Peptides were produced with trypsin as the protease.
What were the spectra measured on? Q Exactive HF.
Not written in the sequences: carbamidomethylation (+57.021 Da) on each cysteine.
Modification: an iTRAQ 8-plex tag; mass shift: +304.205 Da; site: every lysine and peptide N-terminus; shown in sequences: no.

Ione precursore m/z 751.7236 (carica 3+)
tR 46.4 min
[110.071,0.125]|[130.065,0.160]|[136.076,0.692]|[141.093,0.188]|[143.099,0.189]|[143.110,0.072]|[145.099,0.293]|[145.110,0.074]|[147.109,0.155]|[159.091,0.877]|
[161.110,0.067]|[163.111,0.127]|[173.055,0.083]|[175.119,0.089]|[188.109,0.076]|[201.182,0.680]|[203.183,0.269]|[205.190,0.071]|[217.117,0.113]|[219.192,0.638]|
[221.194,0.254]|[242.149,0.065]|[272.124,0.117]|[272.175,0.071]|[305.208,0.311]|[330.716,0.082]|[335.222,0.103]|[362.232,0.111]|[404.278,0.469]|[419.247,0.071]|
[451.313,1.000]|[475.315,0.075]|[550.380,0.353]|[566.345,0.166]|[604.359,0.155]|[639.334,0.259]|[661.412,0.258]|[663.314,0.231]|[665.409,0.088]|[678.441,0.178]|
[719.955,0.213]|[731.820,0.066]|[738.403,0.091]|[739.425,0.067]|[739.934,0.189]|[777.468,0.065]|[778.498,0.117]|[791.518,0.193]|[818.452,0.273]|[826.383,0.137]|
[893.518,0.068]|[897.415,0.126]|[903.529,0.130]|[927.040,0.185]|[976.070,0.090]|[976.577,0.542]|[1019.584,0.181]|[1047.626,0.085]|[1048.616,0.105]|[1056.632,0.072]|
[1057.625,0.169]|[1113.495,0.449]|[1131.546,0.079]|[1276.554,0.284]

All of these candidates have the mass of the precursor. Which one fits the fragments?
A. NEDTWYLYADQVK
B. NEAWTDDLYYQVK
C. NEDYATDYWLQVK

Answer: C
Compare the matched b and y ions: 5 for A, 3 for B and 9 for C.

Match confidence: 0.99
Identified fragments:
mz,ion
451.31,y1 +K
550.38,y2 +V
678.44,y3 +Q
791.52,y4 +L
419.25,b1 +N
663.31,b3 +ED
826.38,b4 +Y
897.42,b5 +A
1113.50,b7 +TD
1276.55,b8 +Y
661.41,y3-NH3
136.08,Y immonium
159.09,W immonium
305.21,intact tag